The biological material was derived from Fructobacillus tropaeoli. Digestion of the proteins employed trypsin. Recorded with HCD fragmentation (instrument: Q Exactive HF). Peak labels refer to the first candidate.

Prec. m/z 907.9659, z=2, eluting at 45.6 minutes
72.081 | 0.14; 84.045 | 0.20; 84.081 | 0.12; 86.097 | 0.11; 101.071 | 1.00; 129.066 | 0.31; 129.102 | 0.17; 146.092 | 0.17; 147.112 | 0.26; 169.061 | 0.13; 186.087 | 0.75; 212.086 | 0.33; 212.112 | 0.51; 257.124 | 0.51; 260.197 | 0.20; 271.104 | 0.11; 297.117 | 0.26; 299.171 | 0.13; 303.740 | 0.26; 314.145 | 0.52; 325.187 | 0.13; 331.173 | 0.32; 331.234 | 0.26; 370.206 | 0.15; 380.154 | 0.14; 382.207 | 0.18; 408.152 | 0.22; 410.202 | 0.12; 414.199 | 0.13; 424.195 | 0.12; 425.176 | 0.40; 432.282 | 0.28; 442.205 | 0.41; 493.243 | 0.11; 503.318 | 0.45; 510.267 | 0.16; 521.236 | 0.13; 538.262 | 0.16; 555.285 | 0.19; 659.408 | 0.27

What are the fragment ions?
V immonium = 72.081, Q-NH3 immonium = 84.045, K-NH3 immonium = 84.081, L/I immonium = 86.097, a(2) = 101.071, b(2) = 129.066, y(1)-H2O = 129.102, y(1) = 147.112, internal GQ = 186.087, b(3) = 257.124, y(2) = 260.197, b(4)-NH3 = 297.117, internal GQI = 299.171, b(4) = 314.145, y(3) = 331.234, internal GQID = 414.199, b(5)-H2O = 424.195, b(5)-NH3 = 425.176, y(4) = 432.282, b(5) = 442.205, y(5) = 503.318, b(6)-NH3 = 538.262, b(6) = 555.285, y(7) = 659.408

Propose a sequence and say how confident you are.
AGQGQIDSAADAAGVATALK
Conf.: very high, 99%
Close rivals: none